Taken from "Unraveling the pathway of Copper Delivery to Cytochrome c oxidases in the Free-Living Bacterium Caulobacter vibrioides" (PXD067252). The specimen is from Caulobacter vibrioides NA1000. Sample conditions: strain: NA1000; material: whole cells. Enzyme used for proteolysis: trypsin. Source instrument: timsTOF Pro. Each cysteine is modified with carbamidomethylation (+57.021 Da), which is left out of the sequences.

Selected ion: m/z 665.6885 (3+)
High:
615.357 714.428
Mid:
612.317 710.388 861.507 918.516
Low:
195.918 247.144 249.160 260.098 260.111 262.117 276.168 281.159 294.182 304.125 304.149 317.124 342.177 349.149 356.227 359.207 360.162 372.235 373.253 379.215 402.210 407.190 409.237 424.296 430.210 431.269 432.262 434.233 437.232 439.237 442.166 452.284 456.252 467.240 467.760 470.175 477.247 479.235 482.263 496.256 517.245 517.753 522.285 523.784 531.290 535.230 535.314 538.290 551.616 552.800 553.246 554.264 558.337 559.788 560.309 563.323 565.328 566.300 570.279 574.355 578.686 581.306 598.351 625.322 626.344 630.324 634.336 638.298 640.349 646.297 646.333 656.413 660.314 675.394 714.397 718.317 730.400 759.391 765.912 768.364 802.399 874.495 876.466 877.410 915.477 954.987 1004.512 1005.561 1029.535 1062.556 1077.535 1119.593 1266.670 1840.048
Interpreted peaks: b2 (260.11) | int FGG (262.12) | b3 (317.12) | int VGGQ (342.18) | int FGGS (349.15) | y3-NH3 (356.23) | y3 (373.25) | b4 (430.21) | y5 (558.34) | y12^2 (560.31) | b6-H2O (612.32) | y6 (615.36) | y13-NH3^2 (625.32) | b6 (630.32) | y7 (714.43) | y8 (861.51) | b8 (876.47) | b9-H2O (915.48) | y9 (918.52) | y10 (1005.56) | y11 (1062.56) | b11 (1077.54) | y12 (1119.59) | y13 (1266.67)
Peptide candidates:
1. MQGLVTVFGGSGFVGGQVVR | very strong, 99%
Formula: C89H143N25O25S | Calculated monoisotopic mass: 1994.0408 Da | Matched intensity: 43% | Bonds covered: 14 of 19 | Protein match: NADH-ubiquinone oxidoreductase subunit (CCNA_03718, A0A0H3CCA7) | Taxon: Caulobacter vibrioides | Residues whose order the peaks leave open: M1-Q2, V5-T6, G16-Q17, V18-R20